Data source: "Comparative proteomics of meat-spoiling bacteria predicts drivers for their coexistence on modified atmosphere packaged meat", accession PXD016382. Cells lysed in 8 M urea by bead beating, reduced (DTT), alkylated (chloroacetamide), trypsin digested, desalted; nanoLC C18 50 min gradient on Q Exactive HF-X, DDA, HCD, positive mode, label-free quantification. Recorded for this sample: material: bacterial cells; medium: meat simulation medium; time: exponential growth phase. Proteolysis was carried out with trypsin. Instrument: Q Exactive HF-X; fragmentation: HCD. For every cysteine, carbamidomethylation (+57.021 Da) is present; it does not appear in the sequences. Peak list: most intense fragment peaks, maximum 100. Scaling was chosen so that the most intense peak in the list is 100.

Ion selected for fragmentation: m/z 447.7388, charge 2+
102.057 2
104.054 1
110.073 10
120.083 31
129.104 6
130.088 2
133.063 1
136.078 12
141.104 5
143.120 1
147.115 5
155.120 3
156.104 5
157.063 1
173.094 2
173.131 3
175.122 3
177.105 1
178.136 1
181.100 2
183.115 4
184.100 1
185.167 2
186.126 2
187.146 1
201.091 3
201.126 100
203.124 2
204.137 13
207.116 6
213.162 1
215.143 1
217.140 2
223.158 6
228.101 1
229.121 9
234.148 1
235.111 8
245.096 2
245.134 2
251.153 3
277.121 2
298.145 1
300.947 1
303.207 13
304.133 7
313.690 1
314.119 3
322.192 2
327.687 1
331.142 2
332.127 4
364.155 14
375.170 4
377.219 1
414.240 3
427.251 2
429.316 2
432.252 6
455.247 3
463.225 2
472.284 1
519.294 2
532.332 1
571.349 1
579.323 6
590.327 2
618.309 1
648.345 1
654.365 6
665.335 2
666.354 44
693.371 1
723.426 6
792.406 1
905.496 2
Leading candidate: DISFEVGK
Probability correct: 0.99
Calculated monoisotopic mass: 893.4494 Da
Intensity explained: 66%
Cleavages seen: 6 of 7
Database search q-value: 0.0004
Measured neutral mass: 893.463 Da
Order not fixed by the main ion series: D1-I2
Peaks accounted for: 102.057 is Imm-E | 120.083 is Imm-F | 129.104 is y1-H2O | 130.088 is y1-NH3 | 147.115 is y1 | 186.126 is y2-H2O | 201.126 is a2 | 204.137 is y2 | 207.116 is internal SF-CO | 229.121 is b2 | 235.111 is internal SF | 277.121 is internal FE | 298.145 is b3-H2O | 303.207 is y3 | 364.155 is internal SFE | 414.240 is y4-H2O | 432.252 is y4 | 463.225 is b4 | 579.323 is y5 | 648.345 is y6-H2O | 666.354 is y6